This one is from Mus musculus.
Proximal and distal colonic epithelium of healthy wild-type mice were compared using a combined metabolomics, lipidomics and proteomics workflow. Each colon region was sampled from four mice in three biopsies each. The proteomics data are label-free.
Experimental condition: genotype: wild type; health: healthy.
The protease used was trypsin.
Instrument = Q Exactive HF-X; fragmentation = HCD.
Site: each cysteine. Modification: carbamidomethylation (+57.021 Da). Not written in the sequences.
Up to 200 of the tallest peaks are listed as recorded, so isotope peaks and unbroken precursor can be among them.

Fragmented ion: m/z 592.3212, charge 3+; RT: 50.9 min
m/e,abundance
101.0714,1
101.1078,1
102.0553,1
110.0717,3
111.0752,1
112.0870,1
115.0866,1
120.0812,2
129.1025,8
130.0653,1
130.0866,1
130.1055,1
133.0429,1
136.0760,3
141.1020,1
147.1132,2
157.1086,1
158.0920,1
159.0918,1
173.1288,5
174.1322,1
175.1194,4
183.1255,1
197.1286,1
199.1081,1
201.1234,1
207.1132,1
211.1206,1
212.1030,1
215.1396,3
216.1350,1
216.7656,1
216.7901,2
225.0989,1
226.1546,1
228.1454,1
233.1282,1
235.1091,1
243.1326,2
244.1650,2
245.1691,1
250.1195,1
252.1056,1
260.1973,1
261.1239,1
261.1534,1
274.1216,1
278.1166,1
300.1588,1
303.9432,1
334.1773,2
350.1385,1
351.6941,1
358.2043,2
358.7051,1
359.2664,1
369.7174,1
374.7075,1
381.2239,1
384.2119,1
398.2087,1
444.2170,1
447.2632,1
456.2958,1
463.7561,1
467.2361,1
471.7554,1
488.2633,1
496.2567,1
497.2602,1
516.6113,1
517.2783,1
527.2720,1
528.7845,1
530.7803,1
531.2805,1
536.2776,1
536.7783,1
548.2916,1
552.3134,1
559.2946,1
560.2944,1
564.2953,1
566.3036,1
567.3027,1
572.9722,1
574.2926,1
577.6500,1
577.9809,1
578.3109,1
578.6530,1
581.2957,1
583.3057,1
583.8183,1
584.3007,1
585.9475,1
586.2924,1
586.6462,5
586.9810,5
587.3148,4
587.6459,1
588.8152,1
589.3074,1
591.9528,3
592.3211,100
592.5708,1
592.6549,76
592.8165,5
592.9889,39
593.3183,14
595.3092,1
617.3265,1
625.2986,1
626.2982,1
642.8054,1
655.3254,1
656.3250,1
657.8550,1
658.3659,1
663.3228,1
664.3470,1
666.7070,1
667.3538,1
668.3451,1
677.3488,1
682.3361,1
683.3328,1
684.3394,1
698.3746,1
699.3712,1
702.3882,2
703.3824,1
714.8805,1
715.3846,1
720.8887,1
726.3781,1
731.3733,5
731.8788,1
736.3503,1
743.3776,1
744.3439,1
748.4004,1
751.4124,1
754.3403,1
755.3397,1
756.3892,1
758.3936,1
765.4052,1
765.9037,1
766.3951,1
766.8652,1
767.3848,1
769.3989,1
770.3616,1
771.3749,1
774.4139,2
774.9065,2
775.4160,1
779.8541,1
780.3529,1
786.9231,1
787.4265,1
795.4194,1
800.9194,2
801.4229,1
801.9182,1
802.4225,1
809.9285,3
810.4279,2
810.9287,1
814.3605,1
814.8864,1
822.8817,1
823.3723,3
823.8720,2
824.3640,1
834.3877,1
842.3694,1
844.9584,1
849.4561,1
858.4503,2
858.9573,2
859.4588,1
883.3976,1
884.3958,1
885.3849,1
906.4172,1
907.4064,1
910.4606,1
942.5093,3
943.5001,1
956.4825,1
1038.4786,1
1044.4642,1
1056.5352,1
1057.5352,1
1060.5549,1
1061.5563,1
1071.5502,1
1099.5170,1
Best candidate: RAPYARPNFLQNTAR (firm, 99%)
Calculated monoisotopic mass: 1773.9387 Da
Error: +1.7 ppm
Cleavages seen: 12 of 14
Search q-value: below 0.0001
Protein: Polypeptide N-acetylgalactosaminyltransferase 4 (Galnt4, O08832)
Residues: 367-381
Neutral mass: 1773.942 Da
Order not fixed by the main ion series: P3-Y4, P7-N8
Fragment assignments: parent+++ at 592.32; parent+++ iso1 at 592.65; parent+++ iso2 at 592.99; parent+++ iso3 at 593.32; parent-NH3+++ iso1 at 586.98; parent-NH3+++ at 586.65; y1+ at 175.12; parent-NH3+++ iso2 at 587.31; imm Y at 136.08; y14++ at 809.93; y14++ iso1 at 810.43; y13++ at 774.41; y6+ at 702.39; b6++ at 358.20; b14++ at 800.92; imm F at 120.08; b14++ iso1 at 801.42; y1-H2O+ at 157.11; y9+ at 1060.55; imm Q at 101.07; b13++ at 765.41; b12++ at 714.88; y5+ at 589.31; b13++ iso1 at 765.90; b7-NH3+ at 795.42; b6-NH3+ at 698.37; y14++ iso2 at 810.93; b6++ iso1 at 358.71; y9+ iso1 at 1061.56; b12++ iso1 at 715.38; parent-NH3+++ iso3 at 587.65; y1-NH3+ at 158.09; b2+ at 228.15; b11++ at 657.86; y9++ at 530.78; y9++ iso1 at 531.28; b4+ at 488.26; y13+++ at 516.61; y4-NH3+ at 444.22; b14++ iso3 at 802.42; imm R-NH3 at 112.09; b2-NH3+ at 211.12; y7+ at 849.46; b14++ iso2 at 801.92; b9-NH3+ at 1056.54; b5+ at 559.29; b9-NH3+ iso1 at 1057.54; b8++ at 463.76